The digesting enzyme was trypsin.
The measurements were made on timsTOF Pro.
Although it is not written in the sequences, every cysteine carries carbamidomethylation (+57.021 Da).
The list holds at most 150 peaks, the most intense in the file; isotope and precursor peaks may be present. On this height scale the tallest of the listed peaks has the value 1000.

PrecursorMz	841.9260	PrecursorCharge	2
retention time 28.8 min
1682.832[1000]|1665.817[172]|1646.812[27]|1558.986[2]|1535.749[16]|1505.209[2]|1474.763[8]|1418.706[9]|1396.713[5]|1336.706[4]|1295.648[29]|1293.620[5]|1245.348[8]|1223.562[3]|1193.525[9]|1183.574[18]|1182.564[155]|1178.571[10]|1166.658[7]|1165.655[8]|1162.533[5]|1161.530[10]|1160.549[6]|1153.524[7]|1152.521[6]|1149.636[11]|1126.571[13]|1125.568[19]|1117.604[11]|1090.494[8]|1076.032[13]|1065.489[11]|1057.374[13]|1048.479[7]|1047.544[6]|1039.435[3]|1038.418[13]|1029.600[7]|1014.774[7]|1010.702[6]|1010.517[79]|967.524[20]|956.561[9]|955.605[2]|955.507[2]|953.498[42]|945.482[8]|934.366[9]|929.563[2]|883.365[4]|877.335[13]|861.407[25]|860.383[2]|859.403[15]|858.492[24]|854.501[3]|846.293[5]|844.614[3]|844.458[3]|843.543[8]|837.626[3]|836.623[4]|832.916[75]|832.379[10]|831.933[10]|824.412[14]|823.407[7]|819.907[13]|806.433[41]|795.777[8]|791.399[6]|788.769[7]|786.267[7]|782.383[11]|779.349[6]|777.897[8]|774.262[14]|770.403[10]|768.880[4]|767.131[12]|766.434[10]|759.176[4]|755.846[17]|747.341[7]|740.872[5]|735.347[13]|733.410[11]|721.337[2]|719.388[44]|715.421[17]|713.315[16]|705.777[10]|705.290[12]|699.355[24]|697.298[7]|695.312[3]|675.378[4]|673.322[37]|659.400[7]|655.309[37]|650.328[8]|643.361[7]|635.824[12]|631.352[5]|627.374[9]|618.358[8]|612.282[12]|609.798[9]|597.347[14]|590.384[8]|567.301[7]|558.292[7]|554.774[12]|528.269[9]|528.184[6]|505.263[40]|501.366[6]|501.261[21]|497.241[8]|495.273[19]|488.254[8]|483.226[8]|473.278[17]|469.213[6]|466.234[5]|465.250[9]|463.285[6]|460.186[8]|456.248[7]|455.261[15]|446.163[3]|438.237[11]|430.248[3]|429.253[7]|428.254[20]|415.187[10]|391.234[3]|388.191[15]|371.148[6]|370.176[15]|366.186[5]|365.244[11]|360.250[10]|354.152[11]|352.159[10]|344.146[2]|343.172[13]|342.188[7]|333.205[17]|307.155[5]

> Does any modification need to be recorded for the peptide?
No modification to report.

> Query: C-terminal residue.
Lysine, symbol K.

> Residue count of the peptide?
Length: 17 residues.

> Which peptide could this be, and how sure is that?
QGTTLGDGFSTIGDSVK (firm, 99%)

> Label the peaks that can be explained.
| m/z | ion |
|---|---|
| 1682.832 | p |
| 1182.564 | y12 |
| 1010.517 | y10 |
| 832.916 | p-H2O²⁺ |
| 719.388 | y7 |
| 953.498 | y9 |
| 806.433 | y8 |
| 505.263 | y5 |
| 655.309 | b7-H2O |
| 673.322 | b7 |
| 1295.648 | y13 |
| 501.261 | b5 |
| 1183.574 | y12 M+1 |
| 713.315 | b8-NH3 |
| 859.403 | b9-H2O |
| 370.176 | b4-H2O |
| 1065.489 | b11 |
| 1161.530 | b12-NH3 |
| 1178.571 | b12 |
| 777.897 | y16²⁺ |
| 558.292 | b6 |
| 1160.549 | b12-H2O |
| 1162.533 | b12-NH3 M+1 |
| 1396.713 | y14 |
| 740.872 | y15-NH3²⁺ |
| 768.880 | y16-H2O²⁺ |
| 860.383 | b9-NH3 |

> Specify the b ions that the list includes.
b5, b6, b7, b11 and b12.

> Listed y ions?
y5, y7, y8, y9, y10, y12, y13, y14 and y16.

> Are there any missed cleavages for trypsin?
No, none.